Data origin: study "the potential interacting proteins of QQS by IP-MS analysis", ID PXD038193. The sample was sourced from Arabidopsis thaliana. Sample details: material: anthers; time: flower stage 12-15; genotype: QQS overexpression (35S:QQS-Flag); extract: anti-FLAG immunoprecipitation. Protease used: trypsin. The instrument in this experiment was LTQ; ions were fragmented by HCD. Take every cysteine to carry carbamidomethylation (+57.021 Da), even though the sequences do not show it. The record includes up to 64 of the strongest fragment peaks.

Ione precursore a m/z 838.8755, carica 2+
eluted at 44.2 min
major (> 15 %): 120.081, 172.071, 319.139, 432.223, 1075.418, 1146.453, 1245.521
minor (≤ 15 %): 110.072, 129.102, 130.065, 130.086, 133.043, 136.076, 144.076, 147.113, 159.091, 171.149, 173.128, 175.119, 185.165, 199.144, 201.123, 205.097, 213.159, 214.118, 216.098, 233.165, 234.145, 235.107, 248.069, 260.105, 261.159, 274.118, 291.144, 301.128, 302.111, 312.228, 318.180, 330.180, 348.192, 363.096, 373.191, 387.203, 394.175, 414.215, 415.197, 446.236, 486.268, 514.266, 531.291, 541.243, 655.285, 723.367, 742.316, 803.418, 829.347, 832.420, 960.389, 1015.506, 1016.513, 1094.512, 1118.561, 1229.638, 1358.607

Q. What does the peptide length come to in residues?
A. Peptide length = 15 residues.

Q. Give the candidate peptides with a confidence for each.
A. NGFLVADMSSNFCSK, probability 0.99

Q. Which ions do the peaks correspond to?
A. 120.081 is Imm-F | 129.102 is y(1)-H2O+ | 130.086 is y(1)-NH3+ | 133.043 is Imm-C(cam) | 144.076 is a(2)+ | 147.113 is y(1)+ | 172.071 is b(2)+ | 185.165 is int(LV-CO) | 205.097 is int(GF) | 213.159 is int(LV) | 233.165 is int(FL-CO) | 234.145 is y(2)+ | 248.069 is int(CS) | 261.159 is int(FL) | 291.144 is a(3)+ | 301.128 is b(3)-H2O+ | 302.111 is b(3)-NH3+ | 318.180 is int(GFL) | 319.139 is b(3)+ | 394.175 is y(3)+ | 414.215 is b(4)-H2O+ | 415.197 is b(4)-NH3+ | 432.223 is b(4)+ | 514.266 is b(5)-NH3+ | 531.291 is b(5)+ | 541.243 is y(4)+ | 655.285 is y(5)+ | 742.316 is y(6)+ | 829.347 is y(7)+ | 960.389 is y(8)+ | 1075.418 is y(9)+ | 1146.453 is y(10)+ | 1245.521 is y(11)+ | 1358.607 is y(12)+

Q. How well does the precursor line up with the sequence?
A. Theoretical m/z 838.8740; mass error +1.8 ppm.

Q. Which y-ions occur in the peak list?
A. y1, y2, y3, y4, y5, y6, y7, y8, y9, y10, y11 and y12.

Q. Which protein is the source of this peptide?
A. Phosphoserine aminotransferase 1, chloroplastic (PSAT1, Q96255), residues 235 to 249; it is shared, with other genes numbering 1.